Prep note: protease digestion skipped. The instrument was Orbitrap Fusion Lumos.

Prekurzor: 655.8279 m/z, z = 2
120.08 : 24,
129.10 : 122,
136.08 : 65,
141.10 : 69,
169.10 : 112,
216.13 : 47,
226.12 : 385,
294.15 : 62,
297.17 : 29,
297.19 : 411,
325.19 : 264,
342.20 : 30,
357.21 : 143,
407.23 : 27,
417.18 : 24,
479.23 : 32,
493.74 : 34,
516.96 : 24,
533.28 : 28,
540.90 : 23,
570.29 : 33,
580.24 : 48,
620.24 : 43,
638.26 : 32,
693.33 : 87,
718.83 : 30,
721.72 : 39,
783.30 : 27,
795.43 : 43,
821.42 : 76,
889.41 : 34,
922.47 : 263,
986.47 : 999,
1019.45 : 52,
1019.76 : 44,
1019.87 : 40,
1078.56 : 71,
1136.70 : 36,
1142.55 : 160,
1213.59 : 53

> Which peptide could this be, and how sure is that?
* PAGVPMSTYLKM[+15.9949]	99%

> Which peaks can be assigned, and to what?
{"294.15": "y2", "407.23": "y3", "570.29": "y4", "889.41": "y7", "986.47": "y8", "493.74": "y8++", "1142.55": "y10", "1213.59": "y11", "169.10": "b2", "226.12": "b3", "325.19": "b4", "922.47": "y8-CH4SO", "1078.56": "y10-CH4SO", "141.10": "a2", "297.19": "a4", "417.18": "internal-PMST", "580.24": "internal-PMSTY", "693.33": "internal-PMSTYL", "136.08": "imm. Y"}

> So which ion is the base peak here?
m/z 986.47 corresponds to y8, i.e. the last 8 residues (PMSTYLKM), charge 1+.

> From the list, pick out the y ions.
y2, y3, y4, y7, y8, y10 and y11.

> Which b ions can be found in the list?
b2, b3 and b4.

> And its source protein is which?
Ubiquinol-cytochrome c reductase complex assembly factor 6 (UQCC6, Q69YU5, Homo sapiens), residues 2 to 13.